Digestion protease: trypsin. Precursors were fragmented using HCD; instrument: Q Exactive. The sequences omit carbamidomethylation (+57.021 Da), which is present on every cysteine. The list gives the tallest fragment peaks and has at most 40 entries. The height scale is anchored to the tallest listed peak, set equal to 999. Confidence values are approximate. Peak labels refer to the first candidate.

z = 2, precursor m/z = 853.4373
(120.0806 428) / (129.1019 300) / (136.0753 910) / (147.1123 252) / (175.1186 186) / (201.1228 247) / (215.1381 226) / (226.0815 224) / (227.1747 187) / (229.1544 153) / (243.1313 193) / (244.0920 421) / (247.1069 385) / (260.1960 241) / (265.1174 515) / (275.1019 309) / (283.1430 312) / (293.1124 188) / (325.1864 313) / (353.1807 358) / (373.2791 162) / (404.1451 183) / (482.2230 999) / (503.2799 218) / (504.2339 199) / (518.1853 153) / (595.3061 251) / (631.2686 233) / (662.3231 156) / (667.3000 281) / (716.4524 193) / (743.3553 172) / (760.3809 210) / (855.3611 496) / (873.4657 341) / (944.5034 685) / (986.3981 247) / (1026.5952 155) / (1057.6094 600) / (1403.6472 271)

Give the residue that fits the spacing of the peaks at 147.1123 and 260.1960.
The match is leucine or isoleucine (L/I): gap 113.0837, residue mass 113.0841.

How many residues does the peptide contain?
A total of 14 residues.

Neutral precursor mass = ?
1704.860 Da, the result of (m/z minus 1.00728) times 2.

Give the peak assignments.
147.11: y1 +K
260.20: y2 +L
503.28: y4 +NE
760.38: y6 +QE
873.47: y7 +L
944.50: y8 +A
293.11: b2 +EY
129.10: y1-H2O
743.36: y6-NH3
275.10: b2-H2O
404.15: b3-H2O
518.19: b4-H2O
631.27: b5-H2O
265.12: a2
215.14: int(EL-CO)
226.08: int(EN-H2O)
227.17: int(II)
243.13: int(EL)
244.09: int(EN)
136.08: Imm-Y

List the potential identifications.
EYENIIALQENELK
Est. probability: 0.99

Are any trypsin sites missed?
Zero.

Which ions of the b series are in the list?
b2.

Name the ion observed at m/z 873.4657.
Ion y7 is the peak at m/z 873.4657: the last 7 residues (LQENELK), charge 1+.